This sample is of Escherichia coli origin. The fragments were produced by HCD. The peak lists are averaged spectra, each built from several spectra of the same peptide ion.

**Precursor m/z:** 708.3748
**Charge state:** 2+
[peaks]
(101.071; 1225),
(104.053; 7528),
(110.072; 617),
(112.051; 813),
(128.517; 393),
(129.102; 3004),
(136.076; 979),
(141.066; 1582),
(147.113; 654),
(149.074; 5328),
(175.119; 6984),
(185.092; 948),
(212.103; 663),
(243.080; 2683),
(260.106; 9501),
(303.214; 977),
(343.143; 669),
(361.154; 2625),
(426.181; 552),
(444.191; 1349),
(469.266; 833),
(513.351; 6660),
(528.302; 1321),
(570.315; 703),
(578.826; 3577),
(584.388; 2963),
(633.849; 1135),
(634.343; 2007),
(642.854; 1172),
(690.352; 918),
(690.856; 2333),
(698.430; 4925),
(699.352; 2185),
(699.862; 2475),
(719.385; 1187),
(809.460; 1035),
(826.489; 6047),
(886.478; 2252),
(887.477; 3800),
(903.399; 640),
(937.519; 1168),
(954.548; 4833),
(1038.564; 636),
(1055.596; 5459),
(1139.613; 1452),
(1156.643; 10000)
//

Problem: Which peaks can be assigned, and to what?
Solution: 101.071: Q immonium, 104.053: M immonium, 175.119: y1, 243.080: b2-NH3, 260.106: b2, 303.214: y2, 343.143: b3-H2O, 361.154: b3, 444.191: b4-H2O, 469.266: y8-NH3 2+, 513.351: y4, 528.302: y9 2+, 570.315: y10-NH3 2+, 578.826: y10 2+, 584.388: y5, 633.849: y11-H2O 2+, 634.343: y11-NH3 2+, 642.854: y11 2+, 698.430: y6, 699.862: p-NH3 2+, 809.460: y7-NH3, 826.489: y7, 903.399: b8, 937.519: y8-NH3, 954.548: y8, 1038.564: y9-NH3, 1055.596: y9, 1139.613: y10-NH3, 1156.643: y10

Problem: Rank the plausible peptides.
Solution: MQTTQQNAPLKR, probability 99%

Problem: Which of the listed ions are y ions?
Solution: y1, y2, y4, y5, y6, y7, y8, y9, y10 and y11.

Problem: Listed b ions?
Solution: b2, b3 and b8.

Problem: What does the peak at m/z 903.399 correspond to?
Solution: m/z 903.399 is due to b8, that is, the first 8 residues (MQTTQQNA), charge 1+.